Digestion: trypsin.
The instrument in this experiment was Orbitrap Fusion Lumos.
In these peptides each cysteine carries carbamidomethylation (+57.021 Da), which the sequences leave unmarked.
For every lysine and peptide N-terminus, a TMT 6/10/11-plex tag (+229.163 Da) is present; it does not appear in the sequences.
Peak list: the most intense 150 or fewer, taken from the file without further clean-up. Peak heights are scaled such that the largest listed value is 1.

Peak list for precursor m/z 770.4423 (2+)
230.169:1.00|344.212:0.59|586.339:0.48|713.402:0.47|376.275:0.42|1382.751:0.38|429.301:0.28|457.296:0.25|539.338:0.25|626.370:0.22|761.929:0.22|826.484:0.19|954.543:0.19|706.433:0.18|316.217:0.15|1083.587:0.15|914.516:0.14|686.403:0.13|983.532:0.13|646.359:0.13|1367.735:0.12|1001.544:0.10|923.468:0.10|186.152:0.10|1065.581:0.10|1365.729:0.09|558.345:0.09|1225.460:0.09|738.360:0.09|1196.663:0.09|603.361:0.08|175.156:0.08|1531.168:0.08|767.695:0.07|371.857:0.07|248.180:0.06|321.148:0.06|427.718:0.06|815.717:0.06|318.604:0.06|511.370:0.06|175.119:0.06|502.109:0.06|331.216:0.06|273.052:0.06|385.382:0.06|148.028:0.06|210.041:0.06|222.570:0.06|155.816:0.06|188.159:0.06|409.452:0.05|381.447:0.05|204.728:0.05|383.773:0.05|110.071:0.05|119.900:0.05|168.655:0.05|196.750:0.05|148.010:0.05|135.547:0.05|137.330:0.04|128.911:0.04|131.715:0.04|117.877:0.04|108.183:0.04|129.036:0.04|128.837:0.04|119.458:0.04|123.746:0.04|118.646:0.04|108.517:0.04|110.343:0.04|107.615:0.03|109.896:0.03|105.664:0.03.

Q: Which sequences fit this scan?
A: NIEQISSYK
Assignment confidence: almost certain
Could also be: none in contention

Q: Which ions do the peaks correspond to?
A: [(230.169, "tag ion"), (316.217, "a1"), (344.212, "b1"), (376.275, "y1"), (429.301, "a2"), (457.296, "b2"), (539.338, "y2"), (558.345, "a3"), (586.339, "b3"), (626.370, "y3"), (713.402, "y4"), (761.929, "precursor-NH3++"), (826.484, "y5"), (914.516, "b6"), (954.543, "y6"), (983.532, "b7-H2O"), (1001.544, "b7"), (1065.581, "y7-H2O"), (1083.587, "y7"), (1196.663, "y8")]

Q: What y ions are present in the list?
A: y1, y2, y3, y4, y5, y6, y7 and y8.